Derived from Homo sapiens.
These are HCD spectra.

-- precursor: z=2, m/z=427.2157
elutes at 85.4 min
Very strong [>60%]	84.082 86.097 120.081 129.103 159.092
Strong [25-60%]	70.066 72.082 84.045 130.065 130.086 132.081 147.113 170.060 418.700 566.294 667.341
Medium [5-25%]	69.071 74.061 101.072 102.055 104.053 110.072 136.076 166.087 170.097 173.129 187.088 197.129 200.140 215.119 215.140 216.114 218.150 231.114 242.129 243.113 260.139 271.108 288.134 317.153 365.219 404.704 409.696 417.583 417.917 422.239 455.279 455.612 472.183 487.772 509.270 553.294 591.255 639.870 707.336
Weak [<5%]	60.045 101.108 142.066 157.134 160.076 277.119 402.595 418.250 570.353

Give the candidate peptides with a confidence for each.
WTGSGFAK, 99%

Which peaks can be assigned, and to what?
159.092 is W immonium, 129.103 is y1-H2O, 84.082 is K-NH3 immonium, 120.081 is F immonium, 566.294 is y6, 147.113 is y1, 667.341 is y7, 130.086 is y1-NH3, 418.700 is precursor-NH3++, 218.150 is y2, 509.270 is y5, 260.139 is a2, 288.134 is b2, 74.061 is T immonium, 422.239 is y4, 200.140 is y2-H2O, 365.219 is y3, 101.108 is K immonium, 60.045 is S immonium

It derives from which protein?
Signal peptide peptidase-like 2B (SPPL2B, Q8TCT7), residues 499 to 506.